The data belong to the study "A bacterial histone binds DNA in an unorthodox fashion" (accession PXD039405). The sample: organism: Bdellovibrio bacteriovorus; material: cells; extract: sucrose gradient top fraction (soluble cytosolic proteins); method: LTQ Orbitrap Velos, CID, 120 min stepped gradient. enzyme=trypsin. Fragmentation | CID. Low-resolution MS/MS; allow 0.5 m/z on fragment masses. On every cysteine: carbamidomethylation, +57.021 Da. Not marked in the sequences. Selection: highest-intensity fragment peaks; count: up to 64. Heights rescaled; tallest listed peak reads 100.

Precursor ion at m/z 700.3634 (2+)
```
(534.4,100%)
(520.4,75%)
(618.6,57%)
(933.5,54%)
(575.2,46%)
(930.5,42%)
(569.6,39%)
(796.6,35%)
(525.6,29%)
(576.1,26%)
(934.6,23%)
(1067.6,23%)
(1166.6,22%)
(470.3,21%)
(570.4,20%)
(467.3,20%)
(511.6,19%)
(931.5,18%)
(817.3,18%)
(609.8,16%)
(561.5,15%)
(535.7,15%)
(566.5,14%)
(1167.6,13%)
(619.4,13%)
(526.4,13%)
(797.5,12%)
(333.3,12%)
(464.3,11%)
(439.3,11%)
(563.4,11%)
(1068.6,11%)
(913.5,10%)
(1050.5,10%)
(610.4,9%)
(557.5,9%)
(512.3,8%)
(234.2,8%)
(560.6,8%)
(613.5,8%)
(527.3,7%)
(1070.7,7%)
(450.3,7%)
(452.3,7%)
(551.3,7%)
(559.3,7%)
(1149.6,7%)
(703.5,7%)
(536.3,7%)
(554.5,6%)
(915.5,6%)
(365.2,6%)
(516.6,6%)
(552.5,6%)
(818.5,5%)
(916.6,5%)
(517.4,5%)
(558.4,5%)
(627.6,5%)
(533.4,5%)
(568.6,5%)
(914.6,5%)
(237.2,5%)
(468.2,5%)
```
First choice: GASNHHVNLHVSK (99%)
PTMs: none
Calculated monoisotopic mass: 1398.7116 Da
Intensity explained: 47%
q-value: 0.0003
From protein: Molybdopterin oxidoreductase (B9G79_10815, A0A1Z3N9B4)
Species: Bdellovibrio bacteriovorus
Precursor neutral mass: 1398.712 Da
Order not shown by the fragments: G1-N4, S12-K13
Identified fragments:
mz,ion
534.4,b10++
933.5,y8+
930.5,b9+
796.6,y7+
934.6,y8+ 13C
1067.6,b10+
1166.6,b11+
470.3,y4+
467.3,b5+ or y8++
931.5,b9+ 13C
817.3,b8+
797.5,y7+ 13C
333.3,y3+
439.3,a5+
1068.6,b10+ 13C
913.5,b9-NH3+
1050.5,b10-NH3+
234.2,y2+
1070.7,y9+
450.3,b5-NH3+
452.3,y4-H2O+
1149.6,b11-NH3+
703.5,b7+
915.5,y8-H2O+
818.5,b8+ 13C
914.6,b9-NH3+ 13C